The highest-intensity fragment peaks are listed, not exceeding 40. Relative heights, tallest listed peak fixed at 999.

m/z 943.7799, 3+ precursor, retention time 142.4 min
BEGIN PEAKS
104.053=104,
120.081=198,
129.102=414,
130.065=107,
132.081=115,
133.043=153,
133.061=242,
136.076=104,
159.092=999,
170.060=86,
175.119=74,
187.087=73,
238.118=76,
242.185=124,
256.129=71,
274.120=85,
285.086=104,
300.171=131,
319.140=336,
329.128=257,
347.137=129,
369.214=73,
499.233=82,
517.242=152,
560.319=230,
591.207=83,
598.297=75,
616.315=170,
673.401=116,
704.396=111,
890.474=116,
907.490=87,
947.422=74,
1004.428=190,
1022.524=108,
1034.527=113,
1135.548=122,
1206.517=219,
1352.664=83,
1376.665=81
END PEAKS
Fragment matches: 133.061: y1 +N, 319.140: y2 +W, 560.319: y4 +KI, 673.401: y5 +L, 907.490: y7 +SF, 1022.524: y8 +D, 1352.664: y11 +GSW, 347.137: b3 +VSC(cam), 517.242: b5 +LG, 616.315: b6 +V, 947.422: b9 +TDD, 1004.428: b10 +G, 1206.517: b12 +MA, 890.474: y7-NH3, 329.128: b3-H2O, 499.233: b5-H2O, 598.297: b6-H2O, 242.185: LK internal, 274.120: C(cam)L internal, 300.171: IW internal, 104.053: immonium M, 120.081: immonium F, 133.043: immonium C(cam), 159.092: immonium W
Potential peptides:
- VSC(cam)LGVTDDGMAVATGSWDSFLKIWN (secure, 99%)
Modifications: carbamidomethylation on C3
Theoretical neutral mass: 2828.3150 Da
Error: +1.0 ppm
Share of listed intensity explained: 71%
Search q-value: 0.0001
Neutral mass: 2828.318 Da
Order not fixed by the main ion series: V1-C3, L4-G5, T7-D9, M11-A12, V13-T15, G16-W18, S20-F21, K23-I24

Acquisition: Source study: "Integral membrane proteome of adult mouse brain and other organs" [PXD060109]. The sample material stems from Mus musculus. Experimental condition: genotype: wild type; material: forebrain; extract: integral membrane fraction (carbonate-extracted); time: adult. Proteolysis: trypsin.